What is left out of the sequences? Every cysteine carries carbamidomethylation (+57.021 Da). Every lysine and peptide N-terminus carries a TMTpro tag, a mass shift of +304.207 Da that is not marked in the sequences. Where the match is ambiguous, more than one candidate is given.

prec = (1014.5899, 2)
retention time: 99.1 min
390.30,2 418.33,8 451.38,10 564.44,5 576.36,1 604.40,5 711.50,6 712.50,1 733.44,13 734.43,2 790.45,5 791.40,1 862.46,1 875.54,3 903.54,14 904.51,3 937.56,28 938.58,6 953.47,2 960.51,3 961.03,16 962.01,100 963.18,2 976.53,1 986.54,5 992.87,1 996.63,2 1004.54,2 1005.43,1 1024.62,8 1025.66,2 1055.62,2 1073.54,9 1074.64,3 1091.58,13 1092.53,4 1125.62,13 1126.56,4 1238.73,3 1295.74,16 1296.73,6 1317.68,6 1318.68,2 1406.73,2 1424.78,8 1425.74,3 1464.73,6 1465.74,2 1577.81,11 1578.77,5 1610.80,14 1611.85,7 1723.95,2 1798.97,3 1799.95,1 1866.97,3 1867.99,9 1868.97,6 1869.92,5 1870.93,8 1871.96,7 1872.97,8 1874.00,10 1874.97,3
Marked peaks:
| m/z | ion |
|---|---|
| 937.56 | y5 |
| 1295.74 | y9 |
| 903.54 | b5 |
| 1610.80 | y11 |
| 733.44 | b3 |
| 1125.62 | y7 |
| 1091.58 | b7 |
| 1577.81 | b11 |
| 451.38 | y1 |
| 1073.54 | b7-H2O |
| 418.33 | b1 |
| 1024.62 | y6 |
| 1424.78 | y10 |
| 1611.85 | y11 isotope |
| 938.58 | y5 isotope |
| 711.50 | y3 |
| 1464.73 | b10 |
| 1317.68 | b9 |
| 1296.73 | y9 isotope |
| 986.54 | b6-H2O |
| 790.45 | b4 |
| 604.40 | b2 |
| 1578.77 | b11 isotope |
| 564.44 | y2 |
| 1126.56 | y7 isotope |
| 1092.53 | b7 isotope |
| 875.54 | a5 |
| 1425.74 | y10 isotope |
| 904.51 | b5 isotope |
| 1238.73 | y8 |
| 1074.64 | b7-H2O isotope |
| 1004.54 | b6 |
| 1318.68 | b9 isotope |
| 1025.66 | y6 isotope |
| 734.43 | b3 isotope |
| 1465.74 | b10 isotope |
| 390.30 | a1 |
| 1406.73 | y10-H2O |
| 791.40 | b4 isotope |
| 1005.43 | b6 isotope |
| 712.50 | y3 isotope |
| 576.36 | a2 |
Peptide: LWEGLTSPEFLK - secure
Molecular formula: C84[13C]14H152N16[15N]4O25
Calculated mass: 2027.1589 Da
Precursor mass error: +3.1 ppm
Protein match: Transcriptional regulator, ArsR family (KY5_7522c, A0A291QL40)
Residues: 122-133
Taxon: Streptomyces formicae
Stretches of unproven order: P8-E9

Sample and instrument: Origin (species): Streptomyces formicae. Recorded for this sample: material: whole-cell biomass; medium: SFM agar; time: 5 days growth. For digestion, trypsin was used. The mass spectrometer used was Orbitrap Eclipse, with CID as the fragmentation method. Fragment masses are of low resolution, good to about 0.5 m/z.